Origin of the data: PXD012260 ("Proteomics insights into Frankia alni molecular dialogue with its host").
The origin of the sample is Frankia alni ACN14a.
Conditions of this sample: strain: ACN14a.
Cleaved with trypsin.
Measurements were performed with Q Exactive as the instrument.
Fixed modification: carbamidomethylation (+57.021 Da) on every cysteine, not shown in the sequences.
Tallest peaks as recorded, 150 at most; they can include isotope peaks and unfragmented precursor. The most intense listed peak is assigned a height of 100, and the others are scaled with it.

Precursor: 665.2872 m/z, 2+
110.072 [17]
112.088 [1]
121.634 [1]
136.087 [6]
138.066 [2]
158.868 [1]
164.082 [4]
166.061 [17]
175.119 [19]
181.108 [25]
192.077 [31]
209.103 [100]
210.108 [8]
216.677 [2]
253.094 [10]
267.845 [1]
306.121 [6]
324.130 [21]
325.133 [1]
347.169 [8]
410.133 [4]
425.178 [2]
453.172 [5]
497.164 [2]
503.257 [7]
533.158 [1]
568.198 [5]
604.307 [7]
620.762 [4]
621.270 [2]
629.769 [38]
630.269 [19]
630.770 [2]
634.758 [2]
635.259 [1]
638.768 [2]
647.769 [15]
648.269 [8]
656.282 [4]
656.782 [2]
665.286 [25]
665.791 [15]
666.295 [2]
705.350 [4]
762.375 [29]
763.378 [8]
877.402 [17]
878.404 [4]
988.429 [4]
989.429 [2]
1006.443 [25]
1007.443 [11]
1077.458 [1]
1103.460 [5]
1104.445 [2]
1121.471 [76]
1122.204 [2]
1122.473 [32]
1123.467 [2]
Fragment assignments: 110.072 is H immonium, 112.088 is R-NH3 immonium, 175.119 is y1, 181.108 is a2, 209.103 is b2, 210.108 is b2 iso1, 253.094 is int HD, 306.121 is b3-H2O, 324.130 is b3, 325.133 is b3 iso1, 347.169 is y3, 425.178 is a4, 453.172 is b4, 497.164 is int HDEN[Deamidated], 503.257 is y5, 568.198 is b5, 604.307 is y6, 620.762 is y12-H2O++, 629.769 is y12++, 630.269 is y12++ iso1, 630.770 is y12++ iso2, 656.282 is precursor-H2O++, 656.782 is precursor-H2O++ iso1, 665.286 is precursor++, 665.791 is precursor++ iso1, 666.295 is precursor++ iso2, 705.350 is y7, 762.375 is y8, 763.378 is y8 iso1, 877.402 is y9, 878.404 is y9 iso1, 988.429 is y10-H2O, 989.429 is y10-H2O iso1, 1006.443 is y10, 1007.443 is y10 iso1, 1103.460 is y11-H2O, 1104.445 is y11-NH3, 1121.471 is y11, 1122.473 is y11 iso1, 1123.467 is y11 iso2
Likeliest peptide: AHDEN[Deamidated]GTTGVGDR
Confidence in the match: high
Mods: deamidation on N5 | Calculated monoisotopic mass: 1328.5593 Da | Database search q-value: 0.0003 | Protein: Small ribosomal subunit protein uS17 (rpsQ, Q0RRR2) | Residues: 68-80 | Species: Frankia alni | Neutral mass: 1328.560 Da | Stretches of unproven order: G9-V10, G11-D12